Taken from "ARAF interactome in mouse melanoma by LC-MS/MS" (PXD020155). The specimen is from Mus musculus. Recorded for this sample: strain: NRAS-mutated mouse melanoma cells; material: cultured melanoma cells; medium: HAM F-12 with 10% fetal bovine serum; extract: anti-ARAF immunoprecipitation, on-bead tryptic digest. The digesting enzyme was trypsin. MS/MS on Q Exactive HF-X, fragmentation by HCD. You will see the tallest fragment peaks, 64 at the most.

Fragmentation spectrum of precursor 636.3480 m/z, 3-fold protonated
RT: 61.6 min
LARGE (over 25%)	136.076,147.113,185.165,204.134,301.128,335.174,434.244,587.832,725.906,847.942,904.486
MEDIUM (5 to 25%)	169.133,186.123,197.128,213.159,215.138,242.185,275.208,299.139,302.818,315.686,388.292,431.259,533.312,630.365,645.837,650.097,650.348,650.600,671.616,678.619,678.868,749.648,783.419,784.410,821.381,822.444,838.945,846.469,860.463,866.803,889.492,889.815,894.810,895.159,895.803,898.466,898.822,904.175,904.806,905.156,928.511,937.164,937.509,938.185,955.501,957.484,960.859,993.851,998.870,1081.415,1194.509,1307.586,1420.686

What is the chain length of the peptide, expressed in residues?
A total of 15 residues.

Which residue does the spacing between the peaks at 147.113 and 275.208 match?
Delta = 128.095; match: lysine (K) (residue mass 128.095).

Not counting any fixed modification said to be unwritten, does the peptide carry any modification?
No, there is none to report.

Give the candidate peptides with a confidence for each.
VLEDMRQEYELIIKK (confidence 99%)

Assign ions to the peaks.
847.942 (y13^2+), 904.486 (y14^2+), 185.165 (a2), 725.906 (y11^2+), 136.076 (imm(Y)), 147.113 (y1), 275.208 (y2), 213.159 (b2), 783.419 (y12^2+), 388.292 (y3)

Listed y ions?
y1, y2, y3, y11, y12, y13 and y14.

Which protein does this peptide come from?
Keratin, type I cytoskeletal 23 (Krt23, Q99PS0), residues 240 to 254.